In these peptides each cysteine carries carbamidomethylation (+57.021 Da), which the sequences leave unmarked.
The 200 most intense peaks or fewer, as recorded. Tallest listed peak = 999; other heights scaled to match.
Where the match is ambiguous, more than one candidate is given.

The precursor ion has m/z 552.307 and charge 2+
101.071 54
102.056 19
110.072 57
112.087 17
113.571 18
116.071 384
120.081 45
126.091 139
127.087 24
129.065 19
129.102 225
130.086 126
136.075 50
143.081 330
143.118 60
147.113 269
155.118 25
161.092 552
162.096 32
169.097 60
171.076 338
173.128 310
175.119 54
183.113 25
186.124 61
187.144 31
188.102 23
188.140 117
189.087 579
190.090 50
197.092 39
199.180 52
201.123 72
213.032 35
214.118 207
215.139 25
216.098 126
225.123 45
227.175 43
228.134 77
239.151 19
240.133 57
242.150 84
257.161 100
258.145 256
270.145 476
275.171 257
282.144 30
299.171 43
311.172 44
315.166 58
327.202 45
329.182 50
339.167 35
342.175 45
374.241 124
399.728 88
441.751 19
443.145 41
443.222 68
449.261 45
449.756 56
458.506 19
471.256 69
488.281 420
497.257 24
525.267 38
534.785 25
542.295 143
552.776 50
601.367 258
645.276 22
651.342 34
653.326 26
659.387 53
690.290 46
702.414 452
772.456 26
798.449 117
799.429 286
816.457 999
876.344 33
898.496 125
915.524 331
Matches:
  STVNTINVQK: very high, 99%
Modifications: none; Elemental formula: C46H82N14O17; Share of listed intensity explained: 76%; Backbone bonds with an ion: 8 of 9; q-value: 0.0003; Measured neutral mass: 1102.599 Da; Order not fixed by the main ion series: S1-T2
Marked peaks: 101.07 (Q immonium) | 129.10 (y1-18) | 130.09 (y1-17) | 147.11 (y1) | 161.09 (a2) | 162.10 (a2 13C) | 171.08 (b2-18) | 173.13 (int. TV-28) | 183.11 (int. TV-18) | 186.12 (int. VN-28) | 187.14 (int. TI-28) | 188.10 (int. NT-28) | 189.09 (b2) | 190.09 (b2 13C) | 201.12 (int. TV) | 214.12 (int. VN) | 215.14 (int. TI) | 216.10 (int. NT) | 228.13 (int. IN) | 257.16 (y2-18) | 258.15 (y2-17) | 270.15 (b3-18) | 275.17 (y2) | 311.17 (int. NTI-18) | 315.17 (int. TVN) | 327.20 (int. INV) | 329.18 (int. NTI) | 342.18 (int. NVQ) | 374.24 (y3) | 399.73 (y7-18^2+) | 443.22 (int. NTIN) | 449.26 (y8-18^2+) | 449.76 (y8-17^2+) | 471.26 (y4-17) | 488.28 (y4) | 601.37 (y5) | 702.41 (y6) | 798.45 (y7-18) | 799.43 (y7-17) | 816.46 (y7) | 898.50 (y8-17) | 915.52 (y8)

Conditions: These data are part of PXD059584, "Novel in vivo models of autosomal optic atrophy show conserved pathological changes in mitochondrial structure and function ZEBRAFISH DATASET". Sample: Danio rerio. Sample conditions: material: larval heads. Enzymatic digestion was performed using trypsin. For these measurements the instrument was Q Exactive. The peak lists were processed by MaxQuant, which moves fragments of known charge to their 1+ m/z.